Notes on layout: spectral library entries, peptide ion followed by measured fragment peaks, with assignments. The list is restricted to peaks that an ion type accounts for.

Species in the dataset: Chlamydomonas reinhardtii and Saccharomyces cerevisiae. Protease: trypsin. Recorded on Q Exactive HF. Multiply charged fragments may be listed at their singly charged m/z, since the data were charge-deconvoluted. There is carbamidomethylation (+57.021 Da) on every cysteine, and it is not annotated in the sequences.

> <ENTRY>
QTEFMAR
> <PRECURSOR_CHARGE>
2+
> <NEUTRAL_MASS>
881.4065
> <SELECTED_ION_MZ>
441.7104
m/z,Intensity,annotation
74.061,0.07,imm T
84.045,0.25,imm E-H2O
101.072,0.25,a1
102.055,0.53,imm E
104.054,0.17,imm M
112.087,0.06,imm R-NH3
120.081,0.63,imm F
158.092,0.15,y1-NH3
175.119,0.77,y1
202.120,0.06,a2
212.103,0.32,b2-H2O
213.087,0.26,b2-NH3
229.130,0.17,y2-NH3
230.113,0.07,b2
246.156,0.80,y2
277.119,0.11,EF internal
341.146,0.07,b3-H2O
342.130,0.13,b3-NH3
360.170,0.09,y3-NH3
377.196,0.90,y3
524.265,1.00,y4
635.295,0.24,y5-H2O
653.307,0.68,y5
754.356,0.08,y6
Certainty: 0.99